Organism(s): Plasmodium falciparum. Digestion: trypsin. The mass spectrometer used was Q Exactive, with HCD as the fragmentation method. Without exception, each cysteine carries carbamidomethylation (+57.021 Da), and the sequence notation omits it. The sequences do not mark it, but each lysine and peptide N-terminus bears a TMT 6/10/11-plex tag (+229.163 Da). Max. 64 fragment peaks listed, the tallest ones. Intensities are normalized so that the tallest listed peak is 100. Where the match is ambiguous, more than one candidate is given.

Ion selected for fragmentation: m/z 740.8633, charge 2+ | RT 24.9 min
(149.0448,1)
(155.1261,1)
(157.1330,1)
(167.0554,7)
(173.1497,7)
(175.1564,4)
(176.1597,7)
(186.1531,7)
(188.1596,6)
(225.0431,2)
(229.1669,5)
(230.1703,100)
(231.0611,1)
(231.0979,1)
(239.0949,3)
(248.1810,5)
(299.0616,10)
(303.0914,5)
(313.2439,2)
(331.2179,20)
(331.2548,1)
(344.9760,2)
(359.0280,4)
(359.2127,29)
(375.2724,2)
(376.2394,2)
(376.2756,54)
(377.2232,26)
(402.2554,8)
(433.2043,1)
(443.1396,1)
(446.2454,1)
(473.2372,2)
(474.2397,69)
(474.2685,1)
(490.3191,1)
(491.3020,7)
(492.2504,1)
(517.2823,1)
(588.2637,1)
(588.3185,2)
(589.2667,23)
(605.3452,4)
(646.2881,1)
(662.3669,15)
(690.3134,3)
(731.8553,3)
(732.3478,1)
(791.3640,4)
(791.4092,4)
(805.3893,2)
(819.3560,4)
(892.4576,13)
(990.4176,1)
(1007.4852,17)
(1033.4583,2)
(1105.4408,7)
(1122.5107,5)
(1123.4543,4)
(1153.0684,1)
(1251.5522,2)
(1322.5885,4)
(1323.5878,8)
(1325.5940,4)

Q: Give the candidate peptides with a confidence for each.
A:
  EN(+0.98)N(+0.98)TEGNDK | firm, 99%

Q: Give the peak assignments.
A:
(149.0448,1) [unassigned]
(155.1261,1) [unassigned]
(157.1330,1) [unassigned]
(167.0554,7) [unassigned]
(173.1497,7) [unassigned]
(175.1564,4) [unassigned]
(176.1597,7) [unassigned]
(186.1531,7) [unassigned]
(188.1596,6) [unassigned]
(225.0431,2) [unassigned]
(229.1669,5) [unassigned]
(230.1703,100) [tag ion]
(231.0611,1) [int(N(+0.98)N(+0.98))]
(231.0979,1) [int(TE)]
(239.0949,3) [unassigned]
(248.1810,5) [unassigned]
(299.0616,10) [unassigned]
(303.0914,5) [unassigned]
(313.2439,2) [unassigned]
(331.2179,20) [a1]
(331.2548,1) [unassigned]
(344.9760,2) [unassigned]
(359.0280,4) [unassigned]
(359.2127,29) [b1]
(375.2724,2) [unassigned]
(376.2394,2) [unassigned]
(376.2756,54) [y1]
(377.2232,26) [unassigned]
(402.2554,8) [unassigned]
(433.2043,1) [unassigned]
(443.1396,1) [unassigned]
(446.2454,1) [a2]
(473.2372,2) [unassigned]
(474.2397,69) [b2]
(474.2685,1) [unassigned]
(490.3191,1) [unassigned]
(491.3020,7) [y2]
(492.2504,1) [unassigned]
(517.2823,1) [unassigned]
(588.2637,1) [unassigned]
(588.3185,2) [y3-NH3]
(589.2667,23) [b3]
(605.3452,4) [y3]
(646.2881,1) [unassigned]
(662.3669,15) [y4]
(690.3134,3) [b4]
(731.8553,3) [p-H2O++]
(732.3478,1) [p-NH3++]
(791.3640,4) [a5]
(791.4092,4) [y5]
(805.3893,2) [unassigned]
(819.3560,4) [b5]
(892.4576,13) [y6]
(990.4176,1) [b7]
(1007.4852,17) [y7]
(1033.4583,2) [unassigned]
(1105.4408,7) [b8]
(1122.5107,5) [y8]
(1123.4543,4) [unassigned]
(1153.0684,1) [unassigned]
(1251.5522,2) [unassigned]
(1322.5885,4) [unassigned]
(1323.5878,8) [unassigned]
(1325.5940,4) [unassigned]

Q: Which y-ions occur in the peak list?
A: y1, y2, y3, y4, y5, y6, y7 and y8.

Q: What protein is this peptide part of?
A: Mature parasite-infected erythrocyte surface antigen (Q06166), residues 661 to 669.

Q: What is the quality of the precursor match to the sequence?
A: Error in ppm: +1.7 (calculated m/z 740.8620).

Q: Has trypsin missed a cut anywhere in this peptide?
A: No missed cleavages.